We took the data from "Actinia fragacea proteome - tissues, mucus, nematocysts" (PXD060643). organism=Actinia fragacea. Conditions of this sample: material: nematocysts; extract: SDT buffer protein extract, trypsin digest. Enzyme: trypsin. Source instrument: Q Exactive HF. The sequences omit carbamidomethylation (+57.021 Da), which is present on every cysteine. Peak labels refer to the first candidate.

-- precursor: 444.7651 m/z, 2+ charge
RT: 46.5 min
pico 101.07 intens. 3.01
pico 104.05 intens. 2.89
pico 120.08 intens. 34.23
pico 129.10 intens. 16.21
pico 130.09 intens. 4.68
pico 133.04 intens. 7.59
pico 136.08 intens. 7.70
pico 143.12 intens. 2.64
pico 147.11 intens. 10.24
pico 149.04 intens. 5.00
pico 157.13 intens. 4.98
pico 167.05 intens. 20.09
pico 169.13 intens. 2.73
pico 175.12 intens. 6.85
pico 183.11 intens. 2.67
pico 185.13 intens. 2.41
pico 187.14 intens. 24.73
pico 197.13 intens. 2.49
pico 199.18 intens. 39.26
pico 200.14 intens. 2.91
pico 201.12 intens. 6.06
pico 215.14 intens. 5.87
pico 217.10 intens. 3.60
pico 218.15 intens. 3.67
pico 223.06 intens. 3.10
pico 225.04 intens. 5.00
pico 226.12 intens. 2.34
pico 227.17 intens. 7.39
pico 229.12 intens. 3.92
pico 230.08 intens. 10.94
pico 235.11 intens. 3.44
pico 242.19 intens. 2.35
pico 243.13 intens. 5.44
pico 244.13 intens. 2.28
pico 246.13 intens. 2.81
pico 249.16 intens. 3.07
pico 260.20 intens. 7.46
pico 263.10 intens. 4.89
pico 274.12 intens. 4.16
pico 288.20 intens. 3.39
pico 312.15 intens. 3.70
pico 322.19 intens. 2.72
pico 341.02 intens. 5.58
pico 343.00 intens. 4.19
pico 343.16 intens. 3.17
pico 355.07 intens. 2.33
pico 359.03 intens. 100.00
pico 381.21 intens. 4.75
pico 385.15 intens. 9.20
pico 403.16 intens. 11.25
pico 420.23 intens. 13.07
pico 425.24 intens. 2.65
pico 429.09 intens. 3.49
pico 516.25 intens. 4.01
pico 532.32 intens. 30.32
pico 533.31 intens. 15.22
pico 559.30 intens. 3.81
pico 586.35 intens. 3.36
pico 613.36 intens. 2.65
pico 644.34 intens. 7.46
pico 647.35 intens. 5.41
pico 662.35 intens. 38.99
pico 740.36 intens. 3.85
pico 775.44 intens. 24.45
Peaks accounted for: 129.10 y1-H2O | 130.09 y1-NH3 | 133.04 imm. C(cam) | 147.11 y1 | 199.18 a2 | 227.17 b2 | 242.19 y2-H2O | 260.20 y2 | 385.15 int(ELC-H2O) | 403.16 int(ELC) | 420.23 y3 | 516.25 int(IELC) | 533.31 y4 | 644.34 y5-H2O | 662.35 y5 | 775.44 y6
Possible identities: {"IIELCLK": 0.98}
Mods: only the fixed ones | Elemental formula: C40H73N9O11S | Calculated monoisotopic mass: 887.5150 Da | Share of listed intensity explained: 36% | Bond coverage: 6 of 6 | Residues the ladder does not order: none